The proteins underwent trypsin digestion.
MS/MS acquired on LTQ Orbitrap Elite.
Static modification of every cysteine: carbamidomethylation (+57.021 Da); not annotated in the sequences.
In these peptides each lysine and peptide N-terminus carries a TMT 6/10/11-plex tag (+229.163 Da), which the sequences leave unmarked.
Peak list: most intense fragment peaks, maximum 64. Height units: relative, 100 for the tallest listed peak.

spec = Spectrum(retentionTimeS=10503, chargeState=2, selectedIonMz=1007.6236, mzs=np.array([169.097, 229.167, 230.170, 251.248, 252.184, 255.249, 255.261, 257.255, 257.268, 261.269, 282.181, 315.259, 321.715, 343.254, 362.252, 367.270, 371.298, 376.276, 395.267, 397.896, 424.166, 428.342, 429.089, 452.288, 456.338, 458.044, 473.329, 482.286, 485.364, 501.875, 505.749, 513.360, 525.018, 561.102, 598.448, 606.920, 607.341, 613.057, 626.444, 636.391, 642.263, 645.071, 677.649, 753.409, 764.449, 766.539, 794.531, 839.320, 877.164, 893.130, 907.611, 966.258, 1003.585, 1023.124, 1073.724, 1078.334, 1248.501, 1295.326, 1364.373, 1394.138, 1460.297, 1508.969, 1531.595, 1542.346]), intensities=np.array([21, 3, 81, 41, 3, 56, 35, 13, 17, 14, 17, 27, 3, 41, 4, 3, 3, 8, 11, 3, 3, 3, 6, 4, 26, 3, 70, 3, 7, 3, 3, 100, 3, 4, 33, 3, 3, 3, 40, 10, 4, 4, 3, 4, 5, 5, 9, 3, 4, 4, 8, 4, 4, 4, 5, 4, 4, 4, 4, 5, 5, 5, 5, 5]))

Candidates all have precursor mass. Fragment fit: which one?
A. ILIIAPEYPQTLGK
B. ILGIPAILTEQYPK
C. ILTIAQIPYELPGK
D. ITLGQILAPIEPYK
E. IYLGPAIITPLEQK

B, which is ILGIPAILTEQYPK.

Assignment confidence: firm
Peak labels: internal PA at 169.097; cleaved tag at 230.170; internal IPA at 282.181; a1 at 315.259; b1 at 343.254; y1 at 376.276; internal IPAI at 395.267; a2 at 428.342; b2 at 456.338; y2 at 473.329; a3 at 485.364; b3 at 513.360; a4 at 598.448; b4 at 626.444; y3 at 636.391; y4 at 764.449; a6 at 766.539; b6 at 794.531; b7 at 907.611